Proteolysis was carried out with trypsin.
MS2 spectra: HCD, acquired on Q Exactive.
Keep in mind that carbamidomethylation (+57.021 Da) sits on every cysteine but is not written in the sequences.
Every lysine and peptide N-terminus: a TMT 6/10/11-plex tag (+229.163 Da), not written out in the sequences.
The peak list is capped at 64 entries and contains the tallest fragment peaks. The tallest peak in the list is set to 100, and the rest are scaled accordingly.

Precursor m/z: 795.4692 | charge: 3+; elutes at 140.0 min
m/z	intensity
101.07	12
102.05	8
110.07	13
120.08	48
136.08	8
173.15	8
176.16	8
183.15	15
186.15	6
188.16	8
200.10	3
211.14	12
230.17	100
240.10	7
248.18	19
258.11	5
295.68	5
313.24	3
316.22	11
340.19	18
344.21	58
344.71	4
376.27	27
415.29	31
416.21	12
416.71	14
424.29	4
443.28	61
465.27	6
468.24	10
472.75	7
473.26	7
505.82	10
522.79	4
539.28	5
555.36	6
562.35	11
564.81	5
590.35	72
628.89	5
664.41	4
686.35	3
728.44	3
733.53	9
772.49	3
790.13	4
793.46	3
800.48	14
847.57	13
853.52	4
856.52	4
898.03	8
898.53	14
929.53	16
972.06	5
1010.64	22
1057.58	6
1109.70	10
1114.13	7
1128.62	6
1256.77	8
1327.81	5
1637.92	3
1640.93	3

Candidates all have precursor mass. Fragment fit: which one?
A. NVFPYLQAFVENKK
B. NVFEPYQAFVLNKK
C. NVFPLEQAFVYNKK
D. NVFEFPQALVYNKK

NVFPLEQAFVYNKK, option C. The counts of b and y ions that match are 8 for A, 8 for B, 21 for C and 12 for D.

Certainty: confident
Explained peaks: 230.17 is intact tag, 590.35 is b3, 443.28 is b2, 344.21 is b1, 120.08 is imm F, 415.29 is a2, 376.27 is y1, 1010.64 is y4, 340.19 is int PLE, 929.53 is b6, 183.15 is int PL-CO, 800.48 is b5, 898.53 is y11 2+ iso1, 847.57 is y3, 101.07 is imm Q, 211.14 is int PL, 562.35 is a3, 316.22 is a1, 468.24 is int PLEQ, 505.82 is y4 2+, 1109.70 is y5, 733.53 is y2, 102.05 is imm E, 136.08 is imm Y, 898.03 is y11 2+, 1256.77 is y6, 240.10 is int EQ-H2O, 555.36 is y5 2+, 1057.58 is b7, 1128.62 is b8, 628.89 is y6 2+, 258.11 is int EQ, 1327.81 is y7, 539.28 is int PLEQA, 424.29 is y3 2+, 664.41 is y7 2+, 728.44 is y8 2+, 686.35 is int PLEQAF, 200.10 is int QA, 772.49 is a5